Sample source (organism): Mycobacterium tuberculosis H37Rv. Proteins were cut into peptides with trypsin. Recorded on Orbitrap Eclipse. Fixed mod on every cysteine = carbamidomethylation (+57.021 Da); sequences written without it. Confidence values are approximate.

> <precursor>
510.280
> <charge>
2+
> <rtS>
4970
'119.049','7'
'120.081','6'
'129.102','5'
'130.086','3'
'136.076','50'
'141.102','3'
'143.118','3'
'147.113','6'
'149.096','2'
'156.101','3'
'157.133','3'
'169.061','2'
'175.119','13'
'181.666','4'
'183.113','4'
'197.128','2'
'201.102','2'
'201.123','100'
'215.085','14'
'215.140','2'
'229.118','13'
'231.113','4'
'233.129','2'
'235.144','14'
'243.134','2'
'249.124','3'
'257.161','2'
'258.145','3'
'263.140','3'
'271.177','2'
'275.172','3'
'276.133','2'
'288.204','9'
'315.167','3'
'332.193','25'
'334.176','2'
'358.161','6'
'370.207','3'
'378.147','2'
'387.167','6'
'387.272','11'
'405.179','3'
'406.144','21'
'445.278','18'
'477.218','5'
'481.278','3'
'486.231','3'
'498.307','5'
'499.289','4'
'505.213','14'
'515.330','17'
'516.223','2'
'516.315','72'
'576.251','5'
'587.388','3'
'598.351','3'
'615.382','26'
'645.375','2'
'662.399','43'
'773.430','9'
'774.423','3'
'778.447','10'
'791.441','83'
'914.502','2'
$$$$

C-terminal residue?
Residue: arginine (R).

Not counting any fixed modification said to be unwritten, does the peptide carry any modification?
The answer is no.

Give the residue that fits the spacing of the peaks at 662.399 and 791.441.
Delta = 129.042; match: glutamate (E) (residue mass 129.043).

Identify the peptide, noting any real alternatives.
{"DIEFQVIR": 0.99}

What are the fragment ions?
F immonium 120.081 | y1+ 175.119 | a2+ 201.123 | int IE-CO 215.140 | b2+ 229.118 | int IE 243.134 | y2-NH3+ 271.177 | int FQ 276.133 | y2+ 288.204 | b3+ 358.161 | int EFQ-H2O 387.167 | y3+ 387.272 | int EFQ 405.179 | y4-NH3+ 498.307 | y4+ 515.330 | y5-NH3+ 645.375 | y5+ 662.399 | y6-H2O+ 773.430 | y6+ 791.441

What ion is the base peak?
The ion a2+ gives the peak at m/z 201.123; it corresponds to the first 2 residues (DI), charge 1+, minus CO.

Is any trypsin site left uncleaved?
No.

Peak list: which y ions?
y1, y2, y3, y4, y5 and y6.